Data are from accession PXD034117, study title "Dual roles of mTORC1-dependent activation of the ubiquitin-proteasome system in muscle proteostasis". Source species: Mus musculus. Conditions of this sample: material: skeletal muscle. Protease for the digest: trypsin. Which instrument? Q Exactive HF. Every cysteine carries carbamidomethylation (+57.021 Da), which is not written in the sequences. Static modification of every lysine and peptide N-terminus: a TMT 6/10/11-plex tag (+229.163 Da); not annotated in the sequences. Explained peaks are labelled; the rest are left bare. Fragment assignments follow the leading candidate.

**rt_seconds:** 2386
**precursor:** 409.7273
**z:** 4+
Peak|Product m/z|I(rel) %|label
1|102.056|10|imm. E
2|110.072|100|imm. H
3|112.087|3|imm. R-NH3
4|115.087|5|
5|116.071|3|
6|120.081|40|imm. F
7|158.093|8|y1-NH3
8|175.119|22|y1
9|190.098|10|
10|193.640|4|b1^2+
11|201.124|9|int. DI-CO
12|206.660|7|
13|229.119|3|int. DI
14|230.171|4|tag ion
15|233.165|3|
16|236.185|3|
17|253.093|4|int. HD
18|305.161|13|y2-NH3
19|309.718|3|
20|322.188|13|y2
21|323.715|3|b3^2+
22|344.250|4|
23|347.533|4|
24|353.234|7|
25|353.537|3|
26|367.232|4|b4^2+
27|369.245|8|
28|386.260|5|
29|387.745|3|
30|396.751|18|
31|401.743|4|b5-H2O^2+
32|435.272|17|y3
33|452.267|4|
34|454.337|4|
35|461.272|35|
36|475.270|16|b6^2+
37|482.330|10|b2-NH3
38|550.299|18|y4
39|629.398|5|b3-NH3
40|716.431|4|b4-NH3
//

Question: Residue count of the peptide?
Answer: It contains 11 residues.

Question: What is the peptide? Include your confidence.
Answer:
* RIFSSEHDIFR (prob. 99%)